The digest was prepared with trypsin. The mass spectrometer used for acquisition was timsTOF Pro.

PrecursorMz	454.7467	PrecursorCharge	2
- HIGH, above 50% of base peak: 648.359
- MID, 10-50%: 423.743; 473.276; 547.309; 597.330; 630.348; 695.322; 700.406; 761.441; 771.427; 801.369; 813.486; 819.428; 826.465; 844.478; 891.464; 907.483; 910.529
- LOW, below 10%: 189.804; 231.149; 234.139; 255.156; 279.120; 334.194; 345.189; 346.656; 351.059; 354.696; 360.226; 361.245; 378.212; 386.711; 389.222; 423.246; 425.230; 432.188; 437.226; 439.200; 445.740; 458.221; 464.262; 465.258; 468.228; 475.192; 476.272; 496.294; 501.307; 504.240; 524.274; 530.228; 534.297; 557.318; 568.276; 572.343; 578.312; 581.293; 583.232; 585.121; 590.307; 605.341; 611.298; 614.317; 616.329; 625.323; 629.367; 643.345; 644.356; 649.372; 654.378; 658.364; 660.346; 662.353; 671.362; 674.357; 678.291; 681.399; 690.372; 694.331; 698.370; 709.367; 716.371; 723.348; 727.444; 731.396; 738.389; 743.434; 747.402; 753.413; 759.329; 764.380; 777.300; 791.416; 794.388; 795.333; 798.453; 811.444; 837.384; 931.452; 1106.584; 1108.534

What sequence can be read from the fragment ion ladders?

The precursor has m/z 454.7467 and charge 2+, which gives a neutral mass of 907.479 Da.

For the y series, read from the C-terminus and start from water plus a proton (19.018):
y(n) 361.245: +342.227 = a gap, not read here
y(n) 476.272: +115.027 = D
y(n) 547.309: +71.037 = A
y(n) 648.359: +101.050 = T
y(n) 761.441: +113.082 = L/I
From the final y ion to the full peptide (MH+): 147.05 = M(+15.99)

Reading, N- to C-terminus: M[Oxidation]LTAD(342.227 Da) (unresolved stretches are given as masses). L is written for L/I.

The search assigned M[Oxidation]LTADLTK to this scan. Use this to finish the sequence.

LTK weighs 342.227, for the gap of 342.227.
Total: 907.468 Da calculated, 907.479 Da from the precursor.

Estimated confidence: very high, 98%
Interpreted peaks: 361.245 y3, 476.272 y4, 547.309 y5, 648.359 y6, 761.441 y7, 630.348 y6-18, 743.434 y7-18, 530.228 b5-18, 698.370 b7-64, 445.740 precursor-18^2+